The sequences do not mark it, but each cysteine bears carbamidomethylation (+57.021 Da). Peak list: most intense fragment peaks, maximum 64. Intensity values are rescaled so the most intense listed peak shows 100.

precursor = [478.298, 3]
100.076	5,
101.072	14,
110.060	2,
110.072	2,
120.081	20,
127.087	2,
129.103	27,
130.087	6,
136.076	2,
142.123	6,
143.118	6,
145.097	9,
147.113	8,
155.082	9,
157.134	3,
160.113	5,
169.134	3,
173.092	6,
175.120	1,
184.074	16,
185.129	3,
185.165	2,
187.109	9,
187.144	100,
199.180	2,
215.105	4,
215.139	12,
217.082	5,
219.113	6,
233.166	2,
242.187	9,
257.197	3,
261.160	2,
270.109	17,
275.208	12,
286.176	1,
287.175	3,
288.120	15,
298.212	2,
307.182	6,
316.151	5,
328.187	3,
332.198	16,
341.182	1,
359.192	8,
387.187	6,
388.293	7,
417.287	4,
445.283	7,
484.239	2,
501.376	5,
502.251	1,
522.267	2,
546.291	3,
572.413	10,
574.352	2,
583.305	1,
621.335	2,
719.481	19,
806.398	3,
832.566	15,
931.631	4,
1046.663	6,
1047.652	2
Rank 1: TIATDVLFALLKK
Reliability: 99%
Explained intensity: 77%
Cleavages seen: 11 of 12
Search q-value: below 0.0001
Protein's organism: Neurospora crassa
Observed mass: 1431.872 Da
Marked peaks:
120.081,immonium F
129.103,y1-H2O
130.087,y1-NH3
145.097,internal AT-CO
147.113,y1
155.082,internal AT-H2O
157.134,internal IA-CO
173.092,internal AT
185.129,internal IA
187.144,a2
215.139,b2
217.082,internal TD
219.113,internal FA
233.166,internal LF-CO
242.187,internal LK
257.197,y2-H2O
261.160,internal LF
270.109,internal ATD-H2O
275.208,y2
286.176,b3
288.120,internal ATD
298.212,internal ALL
316.151,internal TDV
328.187,internal DVL
332.198,internal LFA
387.187,internal ATDV
388.293,y3
445.283,internal LFAL
484.239,b5-H2O
501.376,y4
502.251,b5
572.413,y5
574.352,y10^2+
583.305,b6-H2O
719.481,y6
832.566,y7
931.631,y8
1046.663,y9

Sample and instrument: Sample organism: Neurospora crassa. The protease used was trypsin. For these measurements the instrument was Q Exactive.